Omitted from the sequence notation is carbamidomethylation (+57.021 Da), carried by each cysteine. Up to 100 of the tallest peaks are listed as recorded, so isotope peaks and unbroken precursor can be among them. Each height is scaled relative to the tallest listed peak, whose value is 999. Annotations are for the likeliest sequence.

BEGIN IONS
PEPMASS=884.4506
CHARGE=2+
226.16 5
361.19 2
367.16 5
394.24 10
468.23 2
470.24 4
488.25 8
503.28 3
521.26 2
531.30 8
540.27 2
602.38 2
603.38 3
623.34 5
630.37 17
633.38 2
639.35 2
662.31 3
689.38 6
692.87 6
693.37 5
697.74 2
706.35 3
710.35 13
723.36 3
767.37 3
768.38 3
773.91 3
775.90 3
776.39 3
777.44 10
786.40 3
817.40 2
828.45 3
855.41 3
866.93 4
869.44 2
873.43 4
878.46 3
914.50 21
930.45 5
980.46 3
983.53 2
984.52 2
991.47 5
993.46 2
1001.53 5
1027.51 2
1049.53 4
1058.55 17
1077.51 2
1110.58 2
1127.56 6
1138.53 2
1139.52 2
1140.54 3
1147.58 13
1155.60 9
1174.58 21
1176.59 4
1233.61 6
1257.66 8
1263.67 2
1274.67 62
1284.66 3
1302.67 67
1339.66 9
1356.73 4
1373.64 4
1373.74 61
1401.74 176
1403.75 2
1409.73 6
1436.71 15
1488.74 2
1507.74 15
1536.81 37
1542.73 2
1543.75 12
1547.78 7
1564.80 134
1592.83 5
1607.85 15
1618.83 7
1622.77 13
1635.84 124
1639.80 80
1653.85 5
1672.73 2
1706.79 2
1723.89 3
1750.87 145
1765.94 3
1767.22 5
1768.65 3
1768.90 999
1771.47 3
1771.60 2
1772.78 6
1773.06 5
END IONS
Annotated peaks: y3 +YAN = 367.16; y6 +PFV = 710.35; y7 +G = 767.37; y9 +HS = 991.47; y10 +F = 1138.53; y15 = 1639.80; b2 +KP = 226.16; b4 +PA = 394.24; b5 +H = 531.30; b6 +V = 630.37; b7 +F = 777.44; b8 +H = 914.50; b9 +S = 1001.53; b10 +G = 1058.55; b11 +P = 1155.60; b12 +F = 1302.67; b13 +V = 1401.74; b14 +Y = 1564.80; b15 +A = 1635.84; y15-NH3 = 1622.77; b9-H2O = 983.53; b12-H2O = 1284.66; b14-NH3 = 1547.78; a6 = 602.38; a13 = 1373.74; a14 = 1536.81; a15 = 1607.85; int(HVFH) = 521.26
Peptide: KPPAHVFHSGPFVYAN
ID confidence: secure, 99%
Lower-ranked matches: none in contention
Mods: none | Monoisotopic mass: 1766.8893 Da | Precursor mass error: -1.5 ppm | Bond coverage: 14 of 15 | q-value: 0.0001 | Protein match: L-threonine 3-dehydrogenase, mitochondrial (Tdh, Q8K3F7) | Organism: Mus musculus | Measured neutral mass: 1766.887 Da | Peptide ends: one end was not made by the enzyme | Residues the ladder does not order: P3-A4

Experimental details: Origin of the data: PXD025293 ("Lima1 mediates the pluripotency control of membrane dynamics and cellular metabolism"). Sample origin: Mus musculus. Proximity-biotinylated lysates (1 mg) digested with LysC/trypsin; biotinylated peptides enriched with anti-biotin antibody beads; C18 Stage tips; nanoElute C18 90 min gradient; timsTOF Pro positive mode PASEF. Conditions of this sample: treatment: proximity-dependent biotinylation of Lima1 interactors; extract: anti-biotin antibody enrichment of biotinylated peptides. Proteins were subjected to digestion with trypsin. MS used: timsTOF Pro. Fragment m/z values are singly charged equivalents where a charge could be assigned, and as recorded otherwise.